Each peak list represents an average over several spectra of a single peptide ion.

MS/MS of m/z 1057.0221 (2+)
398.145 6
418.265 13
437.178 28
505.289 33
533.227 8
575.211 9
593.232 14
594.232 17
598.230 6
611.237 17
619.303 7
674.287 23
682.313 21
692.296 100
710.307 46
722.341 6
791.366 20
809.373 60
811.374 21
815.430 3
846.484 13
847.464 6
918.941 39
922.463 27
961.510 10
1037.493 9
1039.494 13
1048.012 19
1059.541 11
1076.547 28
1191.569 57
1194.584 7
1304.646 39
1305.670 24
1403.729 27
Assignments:
692.296,b6-H2O
809.373,b7
1191.569,y11
710.307,b6
918.941,y17++
1304.646,y12
505.289,y5
1076.547,y10
437.178,b3
922.463,b8
1403.729,y13
1305.670,y12 isotope
682.313,a6
791.366,b7-H2O
1048.012,precursor-H2O++
611.237,b5
593.232,b5-H2O
846.484,y8
418.265,y4
1059.541,y10-NH3
961.510,y9
1037.493,b9
Putative IDs:
- YLC[+57.0215]SSVVLDN[+0.9840]DELVSSLAK (prob. 0.99)
Molecular formula: C91H149N21O34S
Calculated monoisotopic mass: 2112.0297 Da
Backbone bonds with an ion: 11 of 18

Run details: The sample material stems from Zea mays. Fragmentation mode: CID.